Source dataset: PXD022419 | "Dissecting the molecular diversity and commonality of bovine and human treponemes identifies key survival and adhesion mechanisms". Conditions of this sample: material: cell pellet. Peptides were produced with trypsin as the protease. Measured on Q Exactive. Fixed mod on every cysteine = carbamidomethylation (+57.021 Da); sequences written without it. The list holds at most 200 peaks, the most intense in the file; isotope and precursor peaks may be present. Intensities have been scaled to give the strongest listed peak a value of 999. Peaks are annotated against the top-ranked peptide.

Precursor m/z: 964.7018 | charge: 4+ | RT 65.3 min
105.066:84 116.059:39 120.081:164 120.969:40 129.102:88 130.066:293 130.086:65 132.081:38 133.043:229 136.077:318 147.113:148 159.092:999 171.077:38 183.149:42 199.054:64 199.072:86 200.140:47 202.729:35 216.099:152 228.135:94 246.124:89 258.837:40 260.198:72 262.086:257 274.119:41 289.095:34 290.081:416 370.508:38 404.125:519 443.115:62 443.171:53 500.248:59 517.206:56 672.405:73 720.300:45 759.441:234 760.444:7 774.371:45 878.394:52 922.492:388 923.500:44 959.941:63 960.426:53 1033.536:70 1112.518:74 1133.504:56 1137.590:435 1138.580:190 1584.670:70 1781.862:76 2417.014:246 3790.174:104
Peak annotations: 147.113 y(1) +K | 260.198 y(2) +I | 672.405 y(6) | 759.441 y(7) +S | 922.492 y(8) +Y | 1137.590 y(10) +SQ | 290.081 b(2) +CE | 404.125 b(3) +N | 517.206 b(4) +L | 129.102 y(1)-H2O | 130.086 y(1)-NH3 | 1033.536 y(9)-NH3 | 1781.862 y(16)-NH3 | 2417.014 b(21)-NH3 | 133.043 a(1) | 262.086 a(2) | 200.140 internal-NL-CO | 216.099 internal-SQ | 228.135 internal-NL | 246.124 internal-SW-CO | 274.119 internal-SW | 120.081 F immonium | 136.077 Y immonium | 159.092 W immonium | 760.444 y(7) iso1 | 923.500 y(8) iso1
Candidate: CENLGFEPLYEGHREEPASMSWVSQYSNANLIK
Estimated probability: 0.90
Calculated mass: 3854.7669 Da | Precursor mass error: +2.9 ppm | Intensity explained: 75% | Cleavages seen: 9 of 32 | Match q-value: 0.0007 | Measured neutral mass: 3854.778 Da